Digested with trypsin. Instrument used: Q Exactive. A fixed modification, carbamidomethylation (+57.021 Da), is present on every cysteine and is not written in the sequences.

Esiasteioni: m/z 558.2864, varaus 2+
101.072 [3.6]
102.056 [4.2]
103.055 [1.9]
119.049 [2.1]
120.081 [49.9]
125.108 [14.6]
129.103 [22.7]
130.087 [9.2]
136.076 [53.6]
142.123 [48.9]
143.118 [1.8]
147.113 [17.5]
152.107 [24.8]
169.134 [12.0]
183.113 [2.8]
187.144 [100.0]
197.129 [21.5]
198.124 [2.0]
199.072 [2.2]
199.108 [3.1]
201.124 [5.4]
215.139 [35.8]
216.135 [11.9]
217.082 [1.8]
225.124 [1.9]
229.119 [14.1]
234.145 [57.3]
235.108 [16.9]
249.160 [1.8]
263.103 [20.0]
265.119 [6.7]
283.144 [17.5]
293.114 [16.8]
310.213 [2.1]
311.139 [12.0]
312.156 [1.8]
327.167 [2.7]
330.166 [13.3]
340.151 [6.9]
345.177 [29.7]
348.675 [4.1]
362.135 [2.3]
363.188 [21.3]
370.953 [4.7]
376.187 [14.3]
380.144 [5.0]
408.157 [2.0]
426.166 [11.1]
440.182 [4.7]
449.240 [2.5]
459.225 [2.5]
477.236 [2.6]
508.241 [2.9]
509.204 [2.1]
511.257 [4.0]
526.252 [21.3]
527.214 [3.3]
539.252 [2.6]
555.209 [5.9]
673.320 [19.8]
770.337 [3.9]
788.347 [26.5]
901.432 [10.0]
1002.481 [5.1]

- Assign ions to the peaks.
  - 102.056: imm. E
- 120.081: imm. F
- 129.103: y1-18
- 130.087: y1-17
- 136.076: imm. Y
- 147.113: y1
- 187.144: a2
- 197.129: b2-18
- 199.072: int ES-18
- 201.124: int ID-28
- 215.139: b2
- 216.135: y2-18
- 217.082: int ES
- 229.119: int ID
- 234.145: y2
- 235.108: int DF-28
- 263.103: int DF
- 265.119: int YE-28
- 283.144: int FY-28
- 293.114: int YE
- 310.213: b3-18
- 311.139: int FY
- 312.156: int TID-18
- 330.166: int TID
- 345.177: y3-18
- 362.135: int YES-18
- 363.188: y3
- 376.187: int IDF
- 380.144: int YES
- 426.166: int DFY
- 440.182: int FYE
- 477.236: int TIDF
- 508.241: y4-18
- 526.252: y4
- 527.214: int FYES
- 539.252: int IDFY
- 555.209: int DFYE
- 673.320: y5
- 770.337: y6-18
- 788.347: y6
- 901.432: y7
- 1002.481: y8

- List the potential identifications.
  LTIDFYESK (confidence 0.99)

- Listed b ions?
  b2.